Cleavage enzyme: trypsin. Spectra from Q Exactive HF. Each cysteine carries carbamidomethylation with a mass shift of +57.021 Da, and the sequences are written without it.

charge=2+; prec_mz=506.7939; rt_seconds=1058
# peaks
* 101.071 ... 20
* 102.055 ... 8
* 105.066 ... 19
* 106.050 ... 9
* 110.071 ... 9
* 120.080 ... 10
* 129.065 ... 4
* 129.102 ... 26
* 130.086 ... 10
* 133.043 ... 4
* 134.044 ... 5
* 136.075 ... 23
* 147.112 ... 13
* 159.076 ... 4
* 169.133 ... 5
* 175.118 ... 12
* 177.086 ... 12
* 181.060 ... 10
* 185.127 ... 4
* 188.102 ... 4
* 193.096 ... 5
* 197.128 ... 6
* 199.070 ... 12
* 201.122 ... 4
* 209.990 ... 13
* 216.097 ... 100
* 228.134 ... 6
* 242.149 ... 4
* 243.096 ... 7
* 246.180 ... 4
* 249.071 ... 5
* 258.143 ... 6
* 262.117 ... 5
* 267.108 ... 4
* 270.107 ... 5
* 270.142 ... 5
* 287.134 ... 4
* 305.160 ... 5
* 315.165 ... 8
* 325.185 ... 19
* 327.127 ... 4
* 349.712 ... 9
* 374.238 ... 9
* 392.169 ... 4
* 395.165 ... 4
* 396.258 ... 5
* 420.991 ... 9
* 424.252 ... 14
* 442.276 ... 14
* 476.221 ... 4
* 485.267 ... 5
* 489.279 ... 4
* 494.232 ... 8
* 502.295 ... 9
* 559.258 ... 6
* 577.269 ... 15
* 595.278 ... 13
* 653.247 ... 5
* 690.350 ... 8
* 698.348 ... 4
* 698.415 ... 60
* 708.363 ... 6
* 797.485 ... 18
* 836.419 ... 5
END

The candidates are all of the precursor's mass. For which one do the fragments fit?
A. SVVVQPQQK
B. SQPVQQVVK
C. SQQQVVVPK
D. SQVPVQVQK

The answer is SQVPVQVQK, option D.

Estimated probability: 0.98
Peak annotations: 216.097 (b2) | 698.415 (y6) | 129.102 (y1-H2O) | 101.071 (Imm-Q) | 325.185 (int. QVP) | 797.485 (y7) | 424.252 (int. QVPV) | 147.112 (y1) | 199.070 (b2-NH3) | 130.086 (y1-NH3) | 349.712 (y6++) | 374.238 (y3) | 502.295 (y4) | 315.165 (b3) | 258.143 (y2-NH3) | 485.267 (y4-NH3) | 188.102 (a2)